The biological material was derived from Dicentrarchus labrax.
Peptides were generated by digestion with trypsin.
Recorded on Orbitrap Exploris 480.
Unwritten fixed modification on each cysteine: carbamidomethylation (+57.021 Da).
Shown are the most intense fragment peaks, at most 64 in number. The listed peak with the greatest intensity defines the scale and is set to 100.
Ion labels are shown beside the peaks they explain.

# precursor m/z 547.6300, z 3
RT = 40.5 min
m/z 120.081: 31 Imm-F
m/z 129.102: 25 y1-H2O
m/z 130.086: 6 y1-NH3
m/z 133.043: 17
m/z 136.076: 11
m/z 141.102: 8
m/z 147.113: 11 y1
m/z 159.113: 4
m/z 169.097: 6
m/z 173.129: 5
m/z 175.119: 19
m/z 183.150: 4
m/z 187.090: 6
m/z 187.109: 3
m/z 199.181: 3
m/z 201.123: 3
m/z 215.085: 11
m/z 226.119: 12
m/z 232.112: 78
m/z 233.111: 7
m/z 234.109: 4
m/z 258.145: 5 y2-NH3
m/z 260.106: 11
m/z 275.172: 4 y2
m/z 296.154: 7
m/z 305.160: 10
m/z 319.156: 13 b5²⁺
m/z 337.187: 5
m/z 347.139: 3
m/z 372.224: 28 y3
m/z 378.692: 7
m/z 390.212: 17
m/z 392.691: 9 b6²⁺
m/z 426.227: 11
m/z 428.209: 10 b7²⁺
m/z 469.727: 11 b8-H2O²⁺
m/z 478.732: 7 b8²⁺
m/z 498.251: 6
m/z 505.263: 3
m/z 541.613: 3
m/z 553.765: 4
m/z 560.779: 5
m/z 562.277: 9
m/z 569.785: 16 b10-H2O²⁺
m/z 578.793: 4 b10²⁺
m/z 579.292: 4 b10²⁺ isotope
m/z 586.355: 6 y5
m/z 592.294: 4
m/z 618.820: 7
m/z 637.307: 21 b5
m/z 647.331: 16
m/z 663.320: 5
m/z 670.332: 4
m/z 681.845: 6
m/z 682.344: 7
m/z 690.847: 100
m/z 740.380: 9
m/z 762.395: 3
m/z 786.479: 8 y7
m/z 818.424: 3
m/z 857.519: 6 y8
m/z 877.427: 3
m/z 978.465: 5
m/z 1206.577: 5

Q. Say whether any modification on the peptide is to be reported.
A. Modifications to report: none.

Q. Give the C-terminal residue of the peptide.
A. Lysine, K.

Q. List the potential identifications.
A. {"EDRVHFATVTLPQK": "near certain"}

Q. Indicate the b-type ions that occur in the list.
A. b5, b6, b7, b8 and b10.

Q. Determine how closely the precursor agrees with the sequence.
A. Error in ppm: 0.0 (calculated m/z 547.6300).

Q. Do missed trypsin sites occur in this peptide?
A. 1, located after R3.